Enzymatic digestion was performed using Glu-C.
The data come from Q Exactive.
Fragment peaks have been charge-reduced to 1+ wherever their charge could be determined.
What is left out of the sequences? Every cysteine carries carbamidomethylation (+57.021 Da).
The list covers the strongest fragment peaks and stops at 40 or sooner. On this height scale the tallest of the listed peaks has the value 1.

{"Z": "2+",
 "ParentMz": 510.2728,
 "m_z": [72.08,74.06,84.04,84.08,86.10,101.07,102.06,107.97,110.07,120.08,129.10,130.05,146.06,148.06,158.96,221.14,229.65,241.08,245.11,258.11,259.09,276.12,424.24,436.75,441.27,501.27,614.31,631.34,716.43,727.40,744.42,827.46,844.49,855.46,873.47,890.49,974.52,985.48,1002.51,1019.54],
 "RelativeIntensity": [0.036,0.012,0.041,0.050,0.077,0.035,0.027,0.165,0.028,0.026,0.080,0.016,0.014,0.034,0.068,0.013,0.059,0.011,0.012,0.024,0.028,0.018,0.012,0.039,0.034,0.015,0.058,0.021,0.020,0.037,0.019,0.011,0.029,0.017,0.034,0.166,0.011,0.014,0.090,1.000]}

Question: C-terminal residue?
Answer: Glutamate, i.e. E.

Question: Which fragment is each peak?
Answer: E-H2O immonium 84.04, L/I immonium 86.10, Q immonium 101.07, E immonium 102.06, y1-H2O 130.05, y1 148.06, y2-H2O 258.11, y2-NH3 259.09, y2 276.12, b3-NH3 424.24, b6++ 436.75, b3 441.27, parent-H2O++ 501.27, b4-NH3 614.31, b4 631.34, a5 716.43, b5-NH3 727.40, b5 744.42, b6-NH3 855.46, parent 1019.54

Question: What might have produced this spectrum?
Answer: RRQW[+3.9949]LQE (high)

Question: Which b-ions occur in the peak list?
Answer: b3, b4, b5 and b6.

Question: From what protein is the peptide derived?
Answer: Hsp70-binding protein 1 (HSPBP1, Q9NZL4), residues 71 to 77.

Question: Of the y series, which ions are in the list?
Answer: y1 and y2.

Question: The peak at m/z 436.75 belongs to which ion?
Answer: The ion at m/z 436.75 is b6++, corresponding to the first 6 residues (RRQWLQ), charge 2+.